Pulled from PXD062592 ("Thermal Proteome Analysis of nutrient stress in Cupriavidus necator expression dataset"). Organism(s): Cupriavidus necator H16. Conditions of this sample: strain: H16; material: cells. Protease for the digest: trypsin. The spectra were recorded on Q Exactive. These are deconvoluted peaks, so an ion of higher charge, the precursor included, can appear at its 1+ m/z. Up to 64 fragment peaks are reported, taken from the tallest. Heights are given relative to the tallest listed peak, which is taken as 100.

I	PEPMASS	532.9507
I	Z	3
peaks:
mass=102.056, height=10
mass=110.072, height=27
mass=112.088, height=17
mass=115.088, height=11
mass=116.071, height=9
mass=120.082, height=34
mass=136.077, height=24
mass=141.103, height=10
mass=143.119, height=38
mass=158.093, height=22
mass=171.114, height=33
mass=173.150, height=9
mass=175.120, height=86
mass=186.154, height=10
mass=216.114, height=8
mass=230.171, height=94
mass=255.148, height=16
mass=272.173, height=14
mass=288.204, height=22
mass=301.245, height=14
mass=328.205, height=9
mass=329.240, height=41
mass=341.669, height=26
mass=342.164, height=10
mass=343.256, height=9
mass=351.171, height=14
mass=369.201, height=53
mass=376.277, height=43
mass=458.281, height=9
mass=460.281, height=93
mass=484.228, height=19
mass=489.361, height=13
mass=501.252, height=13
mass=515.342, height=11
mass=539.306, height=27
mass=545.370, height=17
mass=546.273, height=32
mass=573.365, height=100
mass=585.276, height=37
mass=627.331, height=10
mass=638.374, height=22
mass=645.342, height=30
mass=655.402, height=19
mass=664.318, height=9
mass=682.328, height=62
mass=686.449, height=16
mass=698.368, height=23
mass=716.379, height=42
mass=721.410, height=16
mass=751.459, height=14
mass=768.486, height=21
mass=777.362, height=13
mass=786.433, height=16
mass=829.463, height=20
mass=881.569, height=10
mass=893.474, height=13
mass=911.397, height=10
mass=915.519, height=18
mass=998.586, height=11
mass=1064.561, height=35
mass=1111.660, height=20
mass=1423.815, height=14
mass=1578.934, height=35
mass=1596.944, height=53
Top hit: [TMT6plex]-VMLLGGDPTDGHR
Confidence: 99%
Monoisotopic mass: 1595.8293 Da
Precursor mass error: +0.6 ppm
Intensity explained: 47%
Cleavages seen: 9 of 12
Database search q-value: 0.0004
Taxon: Cupriavidus necator
Precursor neutral mass: 1595.830 Da
Order taken from the database: G5-D7, G11-H12
Fragment annotation:
- 175.120: y1
- 369.201: y3
- 484.228: y4
- 585.276: y5
- 682.328: y6
- 341.669: y6^2+
- 911.397: y9
- 342.164: y10^3+
- 329.240: b1
- 460.281: b2
- 573.365: b3
- 686.449: b4
- 915.519: b7
- 158.093: y1-17
- 664.318: y6-18
- 301.245: a1
- 545.370: a3
- 110.072: imm(H)
- 112.088: imm(R-17)
- 230.171: intact tag